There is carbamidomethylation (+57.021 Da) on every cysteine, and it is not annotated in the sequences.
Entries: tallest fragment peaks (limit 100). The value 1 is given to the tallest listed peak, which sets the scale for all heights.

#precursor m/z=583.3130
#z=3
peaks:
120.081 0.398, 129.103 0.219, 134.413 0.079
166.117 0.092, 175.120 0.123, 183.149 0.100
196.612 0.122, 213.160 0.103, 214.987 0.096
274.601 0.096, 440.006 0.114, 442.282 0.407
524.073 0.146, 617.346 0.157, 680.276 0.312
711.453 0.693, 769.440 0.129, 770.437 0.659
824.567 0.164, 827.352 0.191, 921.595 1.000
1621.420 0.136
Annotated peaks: Imm-F at 120.081 | y1 at 175.120 | internal-VL at 213.160 | y4 at 442.282 | b6 at 680.276 | y7 at 711.453 | b7 at 827.352 | y9 at 921.595
Best hit: NDHANQFPIGVLPLGR
Match confidence: probable, 90%
Modifications: none
Elemental formula: C78H122N24O22
Error: +0.4 ppm
Share of listed intensity explained: 58%
Cleavages seen: 5 of 15
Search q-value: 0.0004
From protein: Acylglycerol kinase, mitochondrial (LOC113497723, A0A7E5VY05)
Protein positions: 142-157
Protein's organism: Trichoplusia ni
Measured neutral mass: 1746.917 Da
Order taken from the database: N1-Q6, P8-I9, G10-L12, P13-G15

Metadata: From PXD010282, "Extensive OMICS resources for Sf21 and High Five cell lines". The study covers Spodoptera frugiperda and Trichoplusia ni. Sample conditions: strain: High Five; material: cells; extract: tryptic peptides, high pH reversed-phase prefractionated; method: MaxQuant Andromeda peak list, HCD FTMS. Digestion was done with trypsin. These are deconvoluted peaks, so an ion of higher charge, the precursor included, can appear at its 1+ m/z.